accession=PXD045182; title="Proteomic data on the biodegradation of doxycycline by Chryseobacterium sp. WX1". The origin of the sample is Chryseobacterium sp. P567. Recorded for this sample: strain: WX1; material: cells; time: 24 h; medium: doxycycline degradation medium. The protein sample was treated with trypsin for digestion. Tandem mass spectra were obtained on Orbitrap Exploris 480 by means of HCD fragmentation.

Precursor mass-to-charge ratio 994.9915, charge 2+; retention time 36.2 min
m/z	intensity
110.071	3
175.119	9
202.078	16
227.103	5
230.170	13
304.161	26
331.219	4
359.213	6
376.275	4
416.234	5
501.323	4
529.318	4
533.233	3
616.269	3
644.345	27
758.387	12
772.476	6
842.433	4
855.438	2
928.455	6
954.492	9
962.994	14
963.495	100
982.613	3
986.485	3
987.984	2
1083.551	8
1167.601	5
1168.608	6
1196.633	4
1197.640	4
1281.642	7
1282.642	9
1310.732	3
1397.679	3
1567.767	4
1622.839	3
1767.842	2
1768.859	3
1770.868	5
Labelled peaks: 644.345 [b4], 304.161 [y2], 962.994 [p-CH4SO++], 230.170 [intact tag], 758.387 [b5], 1282.642 [y12-CH4SO isotope], 175.119 [y1], 1083.551 [b8], 1281.642 [y12-CH4SO], 359.213 [b1], 1168.608 [y11-CH4SO isotope], 416.234 [b2], 1167.601 [y11-CH4SO], 529.318 [b3], 501.323 [a3], 1197.640 [b9 isotope], 331.219 [a1], 842.433 [y8-CH4SO], 1196.633 [b9], 986.485 [p-NH3++], 533.233 [y5], 616.269 [y6-CH4SO], 855.438 [b6]
ID: [+229.1629]-EGIDNPVEILM[+15.9949]GGDER, 99%
Elemental formula: C80[13C]4H138N21[15N]O31S
Bond coverage: 11 of 15
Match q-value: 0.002
Protein match: Dihydrolipoyllysine-residue succinyltransferase component of 2-oxoglutarate dehydrogenase complex (odhB, A0A411DL09)
Observed mass: 1987.968 Da
Stretches of unproven order: V7-E8, L10-M11, G12-D14